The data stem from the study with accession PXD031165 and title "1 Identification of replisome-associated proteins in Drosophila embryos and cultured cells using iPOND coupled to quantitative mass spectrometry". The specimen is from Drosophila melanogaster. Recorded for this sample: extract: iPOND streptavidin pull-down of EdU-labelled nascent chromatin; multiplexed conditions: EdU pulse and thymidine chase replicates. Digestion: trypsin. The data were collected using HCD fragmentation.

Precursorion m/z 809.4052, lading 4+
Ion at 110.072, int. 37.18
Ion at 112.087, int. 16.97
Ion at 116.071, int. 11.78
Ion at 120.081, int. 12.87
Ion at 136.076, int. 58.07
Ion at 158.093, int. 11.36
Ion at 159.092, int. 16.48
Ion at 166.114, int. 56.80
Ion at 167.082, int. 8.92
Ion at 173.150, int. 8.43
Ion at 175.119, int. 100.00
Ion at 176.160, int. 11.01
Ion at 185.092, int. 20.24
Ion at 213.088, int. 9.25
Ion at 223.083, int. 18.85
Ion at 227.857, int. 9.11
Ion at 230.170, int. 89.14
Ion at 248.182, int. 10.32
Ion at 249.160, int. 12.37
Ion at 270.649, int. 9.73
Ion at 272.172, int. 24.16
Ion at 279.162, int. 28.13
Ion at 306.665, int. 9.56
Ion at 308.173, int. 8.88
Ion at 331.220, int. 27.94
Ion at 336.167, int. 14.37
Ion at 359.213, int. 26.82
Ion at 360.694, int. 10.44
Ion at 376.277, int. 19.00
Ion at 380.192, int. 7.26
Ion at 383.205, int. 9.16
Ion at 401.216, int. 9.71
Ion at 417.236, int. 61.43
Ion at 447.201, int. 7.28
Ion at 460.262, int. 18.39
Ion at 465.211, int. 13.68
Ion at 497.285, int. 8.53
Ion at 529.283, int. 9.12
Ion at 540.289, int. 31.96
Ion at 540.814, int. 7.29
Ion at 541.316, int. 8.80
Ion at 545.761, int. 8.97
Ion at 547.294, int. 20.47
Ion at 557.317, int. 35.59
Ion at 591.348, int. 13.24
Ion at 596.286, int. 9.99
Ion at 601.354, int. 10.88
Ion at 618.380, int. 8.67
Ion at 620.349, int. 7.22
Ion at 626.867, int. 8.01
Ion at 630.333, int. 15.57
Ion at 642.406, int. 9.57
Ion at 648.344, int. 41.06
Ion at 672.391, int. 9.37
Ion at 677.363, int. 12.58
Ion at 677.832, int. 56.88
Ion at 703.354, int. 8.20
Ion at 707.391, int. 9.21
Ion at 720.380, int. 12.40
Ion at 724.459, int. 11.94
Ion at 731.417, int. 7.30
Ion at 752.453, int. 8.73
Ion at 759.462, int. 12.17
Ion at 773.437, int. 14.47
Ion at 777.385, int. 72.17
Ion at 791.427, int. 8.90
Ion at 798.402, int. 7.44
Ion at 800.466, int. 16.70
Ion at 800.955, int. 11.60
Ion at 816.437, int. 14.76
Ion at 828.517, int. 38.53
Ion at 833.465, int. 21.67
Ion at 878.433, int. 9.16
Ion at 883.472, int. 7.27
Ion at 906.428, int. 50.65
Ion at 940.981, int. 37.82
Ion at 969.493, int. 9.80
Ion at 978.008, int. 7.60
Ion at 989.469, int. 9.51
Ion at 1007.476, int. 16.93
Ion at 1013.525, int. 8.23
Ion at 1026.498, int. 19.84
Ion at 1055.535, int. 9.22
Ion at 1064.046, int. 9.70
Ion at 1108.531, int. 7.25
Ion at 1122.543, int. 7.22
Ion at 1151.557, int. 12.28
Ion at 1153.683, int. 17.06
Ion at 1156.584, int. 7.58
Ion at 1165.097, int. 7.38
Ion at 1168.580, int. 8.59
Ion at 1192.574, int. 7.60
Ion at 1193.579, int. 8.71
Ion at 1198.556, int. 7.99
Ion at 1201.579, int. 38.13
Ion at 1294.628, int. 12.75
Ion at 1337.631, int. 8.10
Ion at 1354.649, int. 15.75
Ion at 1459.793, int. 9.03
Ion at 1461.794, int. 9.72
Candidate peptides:
1. [TMT6plex]-ETSTEETTTAQK[TMT6plex]DWGYDLYPERR (confident, 99%)
Modifications: a TMT 6/10/11-plex tag on the N-terminus and a TMT 6/10/11-plex tag on K12; Chemical formula: C135[13C]8H218N34[15N]2O49; Theoretical neutral mass: 3233.5882 Da; Precursor mass error: +1.1 ppm; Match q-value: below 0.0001; Protein: Mitochondrial inner membrane protease ATP23 (Dmel\CG5131, Q9VJD0); Location: 41-63; Organism: Drosophila melanogaster; Neutral mass: 3233.592 Da; Residues the ladder does not order: Q11-K12, G15-D17, P20-E21
Interpreted peaks: 175.119 -> y1; 331.220 -> y2; 166.114 -> y2^2; 557.317 -> y4; 279.162 -> y4^2; 720.380 -> y5; 360.694 -> y5^2; 833.465 -> y6; 417.236 -> y6^2; 1168.580 -> y9; 1354.649 -> y10; 677.832 -> y10^2; 978.008 -> y13^2; 1013.525 -> y14^2; 1064.046 -> y15^2; 1165.097 -> y17^2; 359.213 -> b1; 460.262 -> b2; 547.294 -> b3; 648.344 -> b4; 777.385 -> b5; 906.428 -> b6; 1007.476 -> b7; 1108.531 -> b8; 883.472 -> b12^2; 940.981 -> b13^2; 1201.579 -> b17^2; 158.093 -> y1-NH3; 540.289 -> y4-NH3; 270.649 -> y4-NH3^2; 703.354 -> y5-NH3; 816.437 -> y6-NH3; 1151.557 -> y9-NH3; 1337.631 -> y10-NH3; 969.493 -> y13-NH3^2; 1055.535 -> y15-NH3^2; 1156.584 -> y17-NH3^2; 529.283 -> b3-H2O; 630.333 -> b4-H2O; 989.469 -> b7-H2O; 1192.574 -> b17-H2O^2; 620.349 -> a4; 878.433 -> a6; 383.205 -> int. PER; 601.354 -> int. QK[TMT6plex]D; 672.391 -> int. AQK[TMT6plex]D; 112.087 -> immonium R-NH3; 136.076 -> immonium Y; 159.092 -> immonium W; 230.170 -> tag ion